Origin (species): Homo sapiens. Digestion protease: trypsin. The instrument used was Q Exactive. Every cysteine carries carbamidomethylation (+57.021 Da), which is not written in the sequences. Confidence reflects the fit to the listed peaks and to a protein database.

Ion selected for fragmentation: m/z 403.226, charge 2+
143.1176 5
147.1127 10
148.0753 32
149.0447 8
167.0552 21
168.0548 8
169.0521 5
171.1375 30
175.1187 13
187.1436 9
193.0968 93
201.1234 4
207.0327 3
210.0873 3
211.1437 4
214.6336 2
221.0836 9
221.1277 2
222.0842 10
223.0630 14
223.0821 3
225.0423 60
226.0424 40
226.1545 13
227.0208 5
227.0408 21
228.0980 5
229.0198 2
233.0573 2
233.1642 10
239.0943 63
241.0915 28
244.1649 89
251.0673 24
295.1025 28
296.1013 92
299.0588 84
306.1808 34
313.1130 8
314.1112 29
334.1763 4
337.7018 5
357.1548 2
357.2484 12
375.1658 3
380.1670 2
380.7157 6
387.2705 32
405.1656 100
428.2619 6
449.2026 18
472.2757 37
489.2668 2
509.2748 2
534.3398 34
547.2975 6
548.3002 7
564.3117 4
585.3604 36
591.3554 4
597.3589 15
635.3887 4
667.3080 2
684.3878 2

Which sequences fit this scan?
1. SFVN[Deamidated]LPK (prob. 0.95)

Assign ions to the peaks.
147.1127 = y1, 226.1545 = y2-H2O, 244.1649 = y2, 306.1808 = a3, 334.1763 = b3, 357.2484 = y3, 449.2026 = b4, 472.2757 = y4